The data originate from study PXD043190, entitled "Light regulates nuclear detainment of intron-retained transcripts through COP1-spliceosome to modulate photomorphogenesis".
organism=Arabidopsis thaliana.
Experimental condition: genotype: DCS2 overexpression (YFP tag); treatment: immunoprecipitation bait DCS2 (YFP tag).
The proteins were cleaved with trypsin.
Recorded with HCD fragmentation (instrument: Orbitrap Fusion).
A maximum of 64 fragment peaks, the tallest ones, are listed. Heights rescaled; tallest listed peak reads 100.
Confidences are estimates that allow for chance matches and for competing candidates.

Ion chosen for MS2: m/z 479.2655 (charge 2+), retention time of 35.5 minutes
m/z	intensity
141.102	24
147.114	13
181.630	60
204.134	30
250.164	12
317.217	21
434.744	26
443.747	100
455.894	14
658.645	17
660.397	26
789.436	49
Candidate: APETELIGK (confidence 0.99)
Molecular formula: C42H72N10O15; Monoisotopic mass: 956.5179 Da; Precursor error: -1.5 ppm; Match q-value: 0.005; Measured neutral mass: 956.516 Da; Order taken from the database: T4-L6
Peaks accounted for: a2 = 141.102; y1 = 147.114; y2 = 204.134; y3 = 317.217; y8-H2O++ = 434.744; y8++ = 443.747; y6 = 660.397; y7 = 789.436